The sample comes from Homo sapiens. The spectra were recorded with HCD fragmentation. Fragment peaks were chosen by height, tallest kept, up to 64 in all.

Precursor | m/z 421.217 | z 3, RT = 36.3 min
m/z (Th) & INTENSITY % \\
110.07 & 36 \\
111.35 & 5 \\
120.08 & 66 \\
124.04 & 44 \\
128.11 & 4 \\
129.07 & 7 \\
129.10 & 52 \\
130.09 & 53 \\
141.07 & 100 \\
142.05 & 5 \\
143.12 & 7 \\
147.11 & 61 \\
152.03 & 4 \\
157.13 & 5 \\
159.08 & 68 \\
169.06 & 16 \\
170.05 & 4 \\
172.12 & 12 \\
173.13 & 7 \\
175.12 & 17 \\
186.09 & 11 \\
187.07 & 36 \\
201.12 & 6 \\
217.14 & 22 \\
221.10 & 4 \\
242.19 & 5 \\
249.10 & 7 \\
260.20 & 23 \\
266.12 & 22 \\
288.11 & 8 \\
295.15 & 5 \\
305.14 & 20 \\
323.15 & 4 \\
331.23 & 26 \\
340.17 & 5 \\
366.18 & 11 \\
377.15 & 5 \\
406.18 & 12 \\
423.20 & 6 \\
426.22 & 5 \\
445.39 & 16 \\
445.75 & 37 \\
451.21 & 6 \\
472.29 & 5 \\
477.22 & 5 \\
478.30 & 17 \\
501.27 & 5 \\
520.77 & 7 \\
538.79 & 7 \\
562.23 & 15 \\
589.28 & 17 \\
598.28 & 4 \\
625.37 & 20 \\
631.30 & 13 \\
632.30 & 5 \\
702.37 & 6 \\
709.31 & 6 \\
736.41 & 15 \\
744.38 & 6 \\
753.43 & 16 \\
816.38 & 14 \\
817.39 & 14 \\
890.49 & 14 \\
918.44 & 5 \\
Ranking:
* GEGQHQFFAIK [confident, 99%]
Modifications: none
Elemental formula: C58H84N16O16
Calculated monoisotopic mass: 1260.6251 Da
Matched intensity: 57%
Bonds covered: 8 of 10
Protein match: Disabled homolog 2 (DAB2, P98082)
Taxon: Homo sapiens
Stretches of unproven order: G1-E2, G3-Q4
Annotation: immonium H 110.07; immonium F 120.08; y1-H2O 129.10; y1-NH3 130.09; y1 147.11; a2 159.08; b2-H2O 169.06; int. GQ 186.09; b2 187.07; y2-H2O 242.19; y2 260.20; int. QH 266.12; int. FF 295.15; int. GQH 323.15; y3 331.23; int. FFA 366.18; int. QFF 423.20; y7²⁺ 445.75; int. GQHQ 451.21; y4 478.30; y5 625.37; y6-NH3 736.41; y6 753.43; y7 890.49